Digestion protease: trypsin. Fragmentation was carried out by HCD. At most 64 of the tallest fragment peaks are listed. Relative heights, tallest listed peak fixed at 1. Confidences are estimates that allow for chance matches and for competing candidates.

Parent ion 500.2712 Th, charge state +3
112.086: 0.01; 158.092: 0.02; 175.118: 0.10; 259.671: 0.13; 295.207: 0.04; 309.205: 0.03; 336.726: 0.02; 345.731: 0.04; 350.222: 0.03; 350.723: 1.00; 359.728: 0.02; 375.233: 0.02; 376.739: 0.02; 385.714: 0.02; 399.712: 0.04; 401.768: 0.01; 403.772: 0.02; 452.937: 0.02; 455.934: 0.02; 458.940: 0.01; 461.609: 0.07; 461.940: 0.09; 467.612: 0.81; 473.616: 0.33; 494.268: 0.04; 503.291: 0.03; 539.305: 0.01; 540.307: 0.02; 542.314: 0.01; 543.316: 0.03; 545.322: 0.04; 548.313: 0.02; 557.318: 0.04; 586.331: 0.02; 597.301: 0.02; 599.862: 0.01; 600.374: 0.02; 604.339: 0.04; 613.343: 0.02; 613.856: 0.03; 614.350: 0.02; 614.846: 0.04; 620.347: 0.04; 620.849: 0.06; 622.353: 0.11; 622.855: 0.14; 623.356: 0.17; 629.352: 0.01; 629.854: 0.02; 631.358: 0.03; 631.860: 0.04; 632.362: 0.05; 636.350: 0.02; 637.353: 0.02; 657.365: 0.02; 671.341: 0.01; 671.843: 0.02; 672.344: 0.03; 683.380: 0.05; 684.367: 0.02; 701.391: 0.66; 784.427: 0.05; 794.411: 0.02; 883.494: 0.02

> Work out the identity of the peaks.
y1 +R: 175.118
y3 +SL: 375.233
y4 +Q: 503.291
y5 +T: 604.339
y6 +P: 701.391
b2^2 +(+304.21)-GR: 259.671
b3^2 +V: 309.205
b4^2 +T(+79.97): 399.712
y1-17: 158.092
y5-18: 586.331
y6-18: 683.380
y6-17: 684.367
y7-98: 784.427
y8-98: 883.494
b3-17: 600.374
b4-98^2: 350.723
b8-98^2: 557.318
b8-18^2: 597.301
b9-98^2: 613.856
precursor-98^3: 467.612
precursor-18^3: 494.268
imm(R-17): 112.086

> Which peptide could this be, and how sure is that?
(+304.21)-GRVT(+79.97)PTQSLR (confidence 0.99)

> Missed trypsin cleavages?
Total missed: 1 (after R2).

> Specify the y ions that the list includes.
y1, y3, y4, y5 and y6.

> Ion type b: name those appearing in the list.
b2, b3 and b4.

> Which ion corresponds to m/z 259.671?
Identity of m/z 259.671: b2^2 - the first 2 residues (GR), charge 2+.